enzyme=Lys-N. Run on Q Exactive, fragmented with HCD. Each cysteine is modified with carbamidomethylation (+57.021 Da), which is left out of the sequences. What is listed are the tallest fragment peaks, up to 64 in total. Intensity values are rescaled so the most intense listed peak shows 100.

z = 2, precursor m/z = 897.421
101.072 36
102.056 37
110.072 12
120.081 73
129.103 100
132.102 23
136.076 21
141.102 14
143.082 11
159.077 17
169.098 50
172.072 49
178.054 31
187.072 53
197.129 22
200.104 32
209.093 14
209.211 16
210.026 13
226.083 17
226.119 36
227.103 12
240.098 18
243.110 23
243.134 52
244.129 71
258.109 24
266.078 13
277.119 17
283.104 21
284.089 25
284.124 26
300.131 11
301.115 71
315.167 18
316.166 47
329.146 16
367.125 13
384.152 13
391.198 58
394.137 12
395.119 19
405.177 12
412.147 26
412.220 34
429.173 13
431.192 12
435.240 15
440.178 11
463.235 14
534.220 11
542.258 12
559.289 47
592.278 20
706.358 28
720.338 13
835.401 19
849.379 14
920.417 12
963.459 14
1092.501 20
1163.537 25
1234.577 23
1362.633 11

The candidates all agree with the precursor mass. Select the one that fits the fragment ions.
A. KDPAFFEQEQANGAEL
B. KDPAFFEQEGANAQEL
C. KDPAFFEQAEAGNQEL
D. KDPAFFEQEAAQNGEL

Choose D, KDPAFFEQEAAQNGEL. The counts of b and y ions that match are 8 for A, 8 for B, 9 for C and 11 for D.

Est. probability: 99%
Peak annotations: imm(Q) (101.072), imm(E) (102.056), imm(F) (120.081), y1+ (132.102), b2-H2O+ (226.119), b2-NH3+ (227.103), y2-H2O+ (243.134), b2+ (244.129), int(NGE-H2O) (283.104), int(DPA) (284.124), int(QNG) (300.131), int(NGE) (301.115), int(PAF) (316.166), int(QEA) (329.146), int(FEQ) (405.177), b4+ (412.220), int(QNGE) (429.173), int(DPAF) (431.192), int(PAFF) (463.235), int(FEQE) (534.220), b5-NH3+ (542.258), b5+ (559.289), int(PAFFE) (592.278), b6+ (706.358), int(PAFFEQ) (720.338), b7+ (835.401), b8+ (963.459), b9+ (1092.501), b10+ (1163.537), b11+ (1234.577), b12+ (1362.633)